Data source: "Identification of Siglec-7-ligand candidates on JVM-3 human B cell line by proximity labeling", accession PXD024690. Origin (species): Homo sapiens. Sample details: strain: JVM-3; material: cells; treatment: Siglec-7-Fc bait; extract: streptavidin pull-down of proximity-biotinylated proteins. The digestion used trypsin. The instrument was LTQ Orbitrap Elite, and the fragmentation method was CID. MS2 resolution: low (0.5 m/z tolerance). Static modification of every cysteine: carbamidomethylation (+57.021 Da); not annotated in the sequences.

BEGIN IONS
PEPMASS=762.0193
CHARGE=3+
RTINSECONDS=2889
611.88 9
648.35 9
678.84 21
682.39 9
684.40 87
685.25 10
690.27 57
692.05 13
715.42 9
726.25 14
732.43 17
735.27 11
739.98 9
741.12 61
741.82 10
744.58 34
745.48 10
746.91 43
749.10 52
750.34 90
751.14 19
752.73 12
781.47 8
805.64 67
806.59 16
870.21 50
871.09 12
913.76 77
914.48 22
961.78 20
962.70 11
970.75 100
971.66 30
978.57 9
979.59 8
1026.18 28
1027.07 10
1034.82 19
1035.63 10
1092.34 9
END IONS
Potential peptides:
* [+27.9949]-TSQNSELNNMQDLVEDYKK (0.35)
* TS[+27.9949]QNSELNNMQDLVEDYKK (0.35)
* T[+27.9949]SQNSELNNMQDLVEDYKK (0.15)
Neutral mass: 2283.036 Da
Ion assignments for the first candidate: 970.75 is y16²⁺; 913.76 is y15²⁺; 805.64 is y13²⁺; 690.27 is y17³⁺; 749.10 is y12²⁺; 870.21 is y14²⁺; 1034.82 is y17²⁺; 692.05 is y11²⁺; 682.39 is y5; 781.47 is y6